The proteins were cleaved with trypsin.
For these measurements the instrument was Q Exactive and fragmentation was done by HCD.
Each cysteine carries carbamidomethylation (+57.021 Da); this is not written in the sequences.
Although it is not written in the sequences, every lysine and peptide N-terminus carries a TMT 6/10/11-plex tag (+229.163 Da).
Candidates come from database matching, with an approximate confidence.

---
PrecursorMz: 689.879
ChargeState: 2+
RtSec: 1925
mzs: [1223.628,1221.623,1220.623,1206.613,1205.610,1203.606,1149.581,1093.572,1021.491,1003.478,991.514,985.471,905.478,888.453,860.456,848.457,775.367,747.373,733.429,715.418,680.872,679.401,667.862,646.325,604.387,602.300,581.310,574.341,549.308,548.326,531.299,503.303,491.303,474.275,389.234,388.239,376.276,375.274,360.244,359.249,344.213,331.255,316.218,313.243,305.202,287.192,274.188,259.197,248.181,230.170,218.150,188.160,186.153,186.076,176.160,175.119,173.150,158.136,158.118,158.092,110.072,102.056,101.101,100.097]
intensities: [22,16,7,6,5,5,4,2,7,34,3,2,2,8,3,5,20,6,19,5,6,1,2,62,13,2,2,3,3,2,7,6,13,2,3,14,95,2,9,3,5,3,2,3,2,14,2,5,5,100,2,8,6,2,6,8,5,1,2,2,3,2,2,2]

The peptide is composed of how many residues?
Number of residues: 8.

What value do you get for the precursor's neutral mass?
Using (m/z − 1.00728) × 2, the mass is 1377.743 Da.

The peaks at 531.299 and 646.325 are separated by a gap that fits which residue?
The gap is 115.026, which matches aspartate (D), residue mass 115.027.

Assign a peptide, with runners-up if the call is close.
GTE(me)DELDK, probable, 90%

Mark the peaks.
102.056 = imm(E), 230.170 = whole tag, 259.197 = a1, 287.192 = b1, 359.249 = y1-NH3, 360.244 = a2, 376.276 = y1, 388.239 = b2, 474.275 = y2-NH3, 491.303 = y2, 503.303 = a3, 531.299 = b3, 604.387 = y3, 646.325 = b4, 680.872 = precursor-H2O++, 715.418 = y4-H2O, 733.429 = y4, 747.373 = a5, 775.367 = b5, 848.457 = y5, 860.456 = a6, 888.453 = b6, 985.471 = b7-H2O, 991.514 = y6, 1003.478 = b7

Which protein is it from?
Tropomyosin alpha-3 chain (Tpm3, P21107), residues 53 to 60; number of other genes with the same peptide: 1.

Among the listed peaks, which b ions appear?
b1, b2, b3, b4, b5, b6 and b7.